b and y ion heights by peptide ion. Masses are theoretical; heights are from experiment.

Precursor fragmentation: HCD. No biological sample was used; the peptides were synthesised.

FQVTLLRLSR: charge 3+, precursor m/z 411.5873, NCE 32
479.314; 1000 (y8^2)
543.343; 410 (y9^2)
429.780; 320 (y7^2)
175.119; 140 (y1)
276.134; 100 (b2)
375.235; 50 (y3)
379.256; 50 (y6^2)
322.714; 40 (y5^2)
262.151; 20 (y2)
531.336; 10 (y4)
644.420; 10 (y5)
858.552; 10 (y7)

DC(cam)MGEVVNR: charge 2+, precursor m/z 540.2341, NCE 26
673.363; 1000 (y6)
804.403; 839 (y7)
276.065; 732 (b2)
487.299; 250 (y4)
388.230; 179 (y3)
616.341; 161 (y5)
289.162; 125 (y2)
175.119; 71 (y1)
482.721; 71 (y8^2)
407.105; 54 (b3)
593.169; 54 (b5)
464.127; 18 (b4)
692.238; 18 (b6)

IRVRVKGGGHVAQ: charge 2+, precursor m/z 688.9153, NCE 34
615.881; 1000 (b12^2)
580.362; 830 (b11^2)
530.828; 670 (b10^2)
147.076; 180 (y1)
1107.638; 130 (y11)
525.362; 110 (b4)
270.192; 90 (b2)
632.373; 70 (y12^2)
923.590; 70 (b9)
218.114; 60 (y2)
554.323; 60 (y11^2)
1008.570; 60 (y10)

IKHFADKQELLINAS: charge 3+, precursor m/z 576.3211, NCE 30
662.375; 1000 (b11^2)
605.833; 420 (b10^2)
718.917; 360 (b12^2)
106.050; 340 (y1)
775.938; 270 (b13^2)
177.087; 240 (y2)
242.186; 120 (b2)
549.291; 100 (b9^2)
597.351; 70 (b5)
712.378; 70 (b6)
291.130; 60 (y3)
379.245; 60 (b3)
526.314; 60 (b4)
811.457; 60 (b14^2)
404.214; 30 (y4)
484.769; 30 (b8^2)
840.473; 30 (b7)
1210.658; 30 (b10)
420.740; 20 (b7^2)
1097.574; 20 (b9)
1323.742; 20 (b11)
508.293; 10 (y9^2)
807.436; 10 (y14^2)

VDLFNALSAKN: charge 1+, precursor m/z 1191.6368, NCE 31
660.335; 1000 (b6)
532.309; 440 (y5)
419.225; 410 (y4)
603.346; 320 (y6)
261.156; 310 (y2)
328.187; 310 (b3)
977.541; 310 (y9)
717.389; 300 (y7)
773.419; 250 (b7)
589.298; 170 (b5)
332.193; 130 (y3)
475.255; 130 (b4)
864.457; 110 (y8)
931.488; 100 (b9)
860.451; 80 (b8)